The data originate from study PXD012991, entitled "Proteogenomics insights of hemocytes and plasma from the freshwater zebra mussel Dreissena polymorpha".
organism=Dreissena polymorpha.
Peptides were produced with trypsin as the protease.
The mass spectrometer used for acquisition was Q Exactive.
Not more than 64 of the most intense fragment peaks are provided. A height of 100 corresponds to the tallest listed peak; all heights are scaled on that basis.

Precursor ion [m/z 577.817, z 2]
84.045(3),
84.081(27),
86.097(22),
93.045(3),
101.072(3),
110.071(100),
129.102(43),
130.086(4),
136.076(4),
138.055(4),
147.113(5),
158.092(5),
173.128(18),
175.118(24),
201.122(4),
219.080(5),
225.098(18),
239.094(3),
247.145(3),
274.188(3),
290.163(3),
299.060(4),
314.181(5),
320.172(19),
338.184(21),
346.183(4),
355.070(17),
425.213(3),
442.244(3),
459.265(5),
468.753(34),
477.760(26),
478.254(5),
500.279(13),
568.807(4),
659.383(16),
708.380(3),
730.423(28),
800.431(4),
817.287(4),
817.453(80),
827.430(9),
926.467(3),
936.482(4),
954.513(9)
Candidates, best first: {"SLHSATVIGNR": 0.99}
Calculated mass: 1153.6204 Da; Species: Dreissena polymorpha; Measured neutral mass: 1153.619 Da; Stretches of unproven order: S1-L2, T6-V7, G9-N10
Fragment matches:
84.045(3) "?",
84.081(27) "?",
86.097(22) "immonium L/I",
93.045(3) "?",
101.072(3) "?",
110.071(100) "immonium H",
129.102(43) "?",
130.086(4) "?",
136.076(4) "?",
138.055(4) "?",
147.113(5) "?",
158.092(5) "y1-NH3",
173.128(18) "a2",
175.118(24) "y1",
201.122(4) "b2",
219.080(5) "?",
225.098(18) "int(HS)",
239.094(3) "?",
247.145(3) "?",
274.188(3) "?",
290.163(3) "?",
299.060(4) "?",
314.181(5) "?",
320.172(19) "b3-H2O",
338.184(21) "b3",
346.183(4) "y3",
355.070(17) "?",
425.213(3) "b4",
442.244(3) "y4-NH3",
459.265(5) "y4",
468.753(34) "y9-H2O++",
477.760(26) "y9++",
478.254(5) "?",
500.279(13) "?",
568.807(4) "p-H2O++",
659.383(16) "y6",
708.380(3) "?",
730.423(28) "y7",
800.431(4) "y8-NH3",
817.287(4) "?",
817.453(80) "y8",
827.430(9) "?",
926.467(3) "?",
936.482(4) "?",
954.513(9) "y9"